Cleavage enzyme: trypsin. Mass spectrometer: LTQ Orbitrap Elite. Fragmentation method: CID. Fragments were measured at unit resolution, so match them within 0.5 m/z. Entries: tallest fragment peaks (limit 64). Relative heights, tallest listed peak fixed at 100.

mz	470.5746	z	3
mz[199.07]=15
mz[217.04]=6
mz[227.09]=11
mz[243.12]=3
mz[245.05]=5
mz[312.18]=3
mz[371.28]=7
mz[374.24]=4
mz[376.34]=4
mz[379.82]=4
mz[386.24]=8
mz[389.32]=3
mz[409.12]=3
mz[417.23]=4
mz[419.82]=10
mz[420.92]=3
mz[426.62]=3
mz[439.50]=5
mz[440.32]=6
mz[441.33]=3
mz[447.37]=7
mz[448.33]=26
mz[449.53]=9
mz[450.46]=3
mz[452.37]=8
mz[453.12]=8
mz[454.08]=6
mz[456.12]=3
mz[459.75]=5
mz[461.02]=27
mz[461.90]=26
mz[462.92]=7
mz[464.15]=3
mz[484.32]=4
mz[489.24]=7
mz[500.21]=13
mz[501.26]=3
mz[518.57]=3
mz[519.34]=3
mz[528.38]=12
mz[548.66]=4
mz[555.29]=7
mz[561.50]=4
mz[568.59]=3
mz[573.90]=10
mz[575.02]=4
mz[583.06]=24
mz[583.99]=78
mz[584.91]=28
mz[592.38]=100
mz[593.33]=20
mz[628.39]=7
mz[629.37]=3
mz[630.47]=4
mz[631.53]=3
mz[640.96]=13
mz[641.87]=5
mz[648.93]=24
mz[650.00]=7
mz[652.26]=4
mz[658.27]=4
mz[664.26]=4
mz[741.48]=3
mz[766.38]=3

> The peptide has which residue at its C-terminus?
It is lysine (K).

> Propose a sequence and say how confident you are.
LLQKC(+57.02)DYDVQK [99%]

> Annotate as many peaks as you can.
199.07 [a2] | 227.09 [b2] | 374.24 [y3] | 452.37 [b7-H2O^2] | 489.24 [y4] | 528.38 [y8^2] | 592.38 [y9^2] | 648.93 [y10^2] | 652.26 [y5]

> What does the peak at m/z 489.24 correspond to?
The signal at m/z 489.24 is annotated y4: the last 4 residues (DVQK), charge 1+.

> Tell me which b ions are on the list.
b2.

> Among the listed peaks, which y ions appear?
y3, y4, y5, y8, y9 and y10.